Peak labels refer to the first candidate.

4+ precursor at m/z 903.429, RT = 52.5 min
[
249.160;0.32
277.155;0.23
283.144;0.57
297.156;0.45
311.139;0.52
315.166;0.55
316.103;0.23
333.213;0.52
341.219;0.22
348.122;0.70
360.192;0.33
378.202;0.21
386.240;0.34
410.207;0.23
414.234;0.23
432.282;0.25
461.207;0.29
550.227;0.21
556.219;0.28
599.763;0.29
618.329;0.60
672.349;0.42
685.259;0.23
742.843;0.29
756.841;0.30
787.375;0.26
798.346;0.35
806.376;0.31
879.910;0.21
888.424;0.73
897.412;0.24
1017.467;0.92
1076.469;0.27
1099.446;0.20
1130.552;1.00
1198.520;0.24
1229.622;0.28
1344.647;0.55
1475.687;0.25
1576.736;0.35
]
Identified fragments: 249.160: int YL-CO | 277.155: int YL | 283.144: int FY-CO | 297.156: b3-H2O | 311.139: int FY | 315.166: b3 | 333.213: y3 | 348.122: int TMD | 360.192: int YLT-H2O | 378.202: int YLT | 386.240: a4 | 410.207: int VFY | 414.234: b4 | 432.282: y4 | 461.207: int LTMD | 672.349: y6 | 756.841: b14(2+) | 787.375: y7 | 806.376: b15(2+) | 879.910: b16(2+) | 888.424: y8 | 1017.467: y9 | 1130.552: y10 | 1229.622: y11 | 1344.647: y12 | 1475.687: y13 | 1576.736: y14
Candidate: LSNVNQM(+15.99)EHGETGVVFYLTMDVLETDCHVVSK (prob. 0.98)
Calculated mass: 3609.6790 Da
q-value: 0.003
Observed mass: 3609.687 Da
Residues whose order the peaks leave open: L1-N3, N5-V14, Y17-L18, C27-H28, V30-K32

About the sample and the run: Cultures in LB with 2% salt (LBs20) at 25°C harvested at several OD600 values or grown in M9va with salmon serum; pellet and secretome separated, bead homogenization, TCA precipitation, trypsin digestion, nanoLC-MS/MS on Ultimate 3000 with Q Exactive. The protease used was trypsin. Precursors were fragmented using HCD; instrument: Q Exactive.